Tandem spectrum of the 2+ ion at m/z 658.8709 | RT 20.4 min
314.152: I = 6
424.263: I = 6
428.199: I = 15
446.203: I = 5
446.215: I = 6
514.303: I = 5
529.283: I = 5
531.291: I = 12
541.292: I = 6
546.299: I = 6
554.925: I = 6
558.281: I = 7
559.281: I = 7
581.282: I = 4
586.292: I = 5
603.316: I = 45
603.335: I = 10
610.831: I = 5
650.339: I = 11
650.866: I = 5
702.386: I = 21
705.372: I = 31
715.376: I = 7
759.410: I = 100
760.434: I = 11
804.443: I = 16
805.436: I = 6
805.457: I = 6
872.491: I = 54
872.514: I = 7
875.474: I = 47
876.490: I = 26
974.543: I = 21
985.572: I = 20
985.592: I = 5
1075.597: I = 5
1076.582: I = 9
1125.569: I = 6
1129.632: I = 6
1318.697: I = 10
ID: AAVTVAVTADLTGK, strong
Error: -5.7 ppm
Matched intensity: 20%
Bonds covered: 5 of 13
Protein: Alanine--tRNA ligase (alaS, Q9A5C1)
Residues: 818-831
Taxon: Caulobacter vibrioides
Precursor neutral mass: 1315.727 Da
Stretches of unproven order: A1-V3, T8-K14
Labelled peaks: y7 = 705.372 | y8 = 804.443 | y9 = 875.474 | y10 = 974.543 | y11 = 1075.597

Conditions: The sample comes from Caulobacter vibrioides. Protease: trypsin. The spectra were recorded on timsTOF Pro.